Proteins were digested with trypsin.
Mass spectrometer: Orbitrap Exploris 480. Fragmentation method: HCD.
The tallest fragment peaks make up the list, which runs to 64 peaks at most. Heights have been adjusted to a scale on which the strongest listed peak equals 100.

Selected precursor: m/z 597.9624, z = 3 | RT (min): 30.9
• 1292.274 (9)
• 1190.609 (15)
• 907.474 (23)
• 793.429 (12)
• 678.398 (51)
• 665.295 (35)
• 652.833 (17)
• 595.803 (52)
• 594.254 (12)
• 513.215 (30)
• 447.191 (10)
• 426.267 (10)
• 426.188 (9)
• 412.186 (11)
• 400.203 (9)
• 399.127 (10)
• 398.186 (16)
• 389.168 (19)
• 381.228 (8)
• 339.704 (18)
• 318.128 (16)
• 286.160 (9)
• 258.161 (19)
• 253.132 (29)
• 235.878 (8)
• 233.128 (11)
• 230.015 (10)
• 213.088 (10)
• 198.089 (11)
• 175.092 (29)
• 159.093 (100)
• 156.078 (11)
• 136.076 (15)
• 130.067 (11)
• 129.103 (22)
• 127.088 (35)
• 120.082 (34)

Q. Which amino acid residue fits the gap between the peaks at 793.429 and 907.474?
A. They sit 114.045 apart, and that matches asparagine (N) (residue mass 114.043).

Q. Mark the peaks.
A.
- y1, 156.078
- y2, 253.132
- y3, 381.228
- y6, 678.398
- y6++, 339.704
- y7, 793.429
- y8, 907.474
- y10, 1190.609
- y10++, 595.803
- y11++, 652.833
- b3, 389.168
- a2, 175.092
- internal DP, 213.088
- internal WV-CO, 258.161
- internal WV, 286.160
- internal MW, 318.128
- internal NPW, 398.186
- internal WVN, 400.203
- internal PWND, 513.215
- imm. W, 159.093

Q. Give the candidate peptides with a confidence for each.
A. AMWVNPWNDPSIKPH
Certainty: 0.99